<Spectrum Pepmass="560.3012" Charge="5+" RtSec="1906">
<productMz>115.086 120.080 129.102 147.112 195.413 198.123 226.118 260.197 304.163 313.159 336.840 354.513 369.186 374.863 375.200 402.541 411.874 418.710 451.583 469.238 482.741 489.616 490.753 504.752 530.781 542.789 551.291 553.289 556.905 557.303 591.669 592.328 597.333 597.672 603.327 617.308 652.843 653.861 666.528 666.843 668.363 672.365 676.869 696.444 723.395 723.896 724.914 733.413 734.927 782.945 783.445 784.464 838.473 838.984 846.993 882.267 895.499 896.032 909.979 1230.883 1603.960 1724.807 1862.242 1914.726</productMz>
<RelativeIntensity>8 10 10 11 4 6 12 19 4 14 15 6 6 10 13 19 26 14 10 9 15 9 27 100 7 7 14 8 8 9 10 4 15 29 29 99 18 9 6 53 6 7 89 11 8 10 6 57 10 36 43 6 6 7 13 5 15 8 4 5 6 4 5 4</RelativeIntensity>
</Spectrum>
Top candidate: [Acetyl]-EGRRASHTAPQVLFSHREPPLELK, probability 90%
Molecular formula: C123H197N39O36
Calculated mass: 2796.4783 Da
Error: -3.1 ppm
Share of listed intensity explained: 69%
Backbone bonds with an ion: 10 of 23
Protein match: Actin-related protein 2/3 complex subunit 2 (ARPC2, O15144)
Residues: 187-210
Residues whose order the peaks leave open: E1-H7, S15-E22
Explained peaks:
120.080	immonium F
129.102	y1-H2O+
147.112	y1+
198.123	internal PQ-CO
226.118	internal PQ
260.197	y2+
313.159	b8+++
336.840	b9+++
369.186	b10+++
411.874	b11+++
418.710	b7++
451.583	y11+++
469.238	b8++
504.752	b9++
556.905	precursor-NH3^5
597.333	y15+++
597.672	y15+++ isotope
603.327	y10++
617.308	b11++
666.843	b12++
668.363	y11-NH3++
676.869	y11++
733.413	y12++
782.945	y13++
783.445	y13++ isotope
838.473	y14-NH3++
895.499	y15++

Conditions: Sample organism: Homo sapiens. Proteins were proteolysed with trypsin. The fragments were produced by HCD.